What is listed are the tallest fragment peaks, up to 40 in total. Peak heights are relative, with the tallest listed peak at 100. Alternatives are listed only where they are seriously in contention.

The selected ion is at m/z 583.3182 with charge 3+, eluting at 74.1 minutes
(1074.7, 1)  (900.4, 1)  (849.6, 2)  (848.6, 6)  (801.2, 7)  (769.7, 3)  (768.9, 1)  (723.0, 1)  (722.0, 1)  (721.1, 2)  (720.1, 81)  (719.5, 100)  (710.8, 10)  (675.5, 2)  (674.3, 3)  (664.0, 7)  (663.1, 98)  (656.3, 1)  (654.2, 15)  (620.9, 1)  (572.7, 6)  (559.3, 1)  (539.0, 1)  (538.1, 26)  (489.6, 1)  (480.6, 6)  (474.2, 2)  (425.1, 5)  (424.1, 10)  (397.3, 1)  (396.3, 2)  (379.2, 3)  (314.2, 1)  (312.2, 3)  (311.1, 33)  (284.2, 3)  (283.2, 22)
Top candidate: FYIYSPEPLHALLGK, probability 90%
Modified residues: none
Elemental formula: C86H126N18O21
Calculated mass: 1746.9345 Da
Mass error: -1.0 ppm
Species: Magallana gigas
Neutral mass: 1746.933 Da
Peptide ends: one end was not made by the enzyme
Annotation: {"283.2": "a(2)", "311.1": "b(2)", "396.3": "a(3)", "424.1": "b(3)", "538.1": "y(10)^2", "654.2": "y(12)-H2O^2 or y(12)-NH3^2", "663.1": "y(12)^2", "674.3": "b(5)", "710.8": "y(13)-H2O^2 or y(13)-NH3^2", "719.5": "y(13)^2", "848.6": "y(8)", "849.6": "y(8) 13C", "900.4": "b(7)"}

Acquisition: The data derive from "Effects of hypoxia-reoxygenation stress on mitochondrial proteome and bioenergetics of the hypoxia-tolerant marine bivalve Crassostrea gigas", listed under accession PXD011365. Taxonomy: Magallana gigas. Sample conditions: material: gill mitochondria. Cleavage enzyme: trypsin. Fragmentation method: CID. Fragment m/z values are accurate only to about 0.5.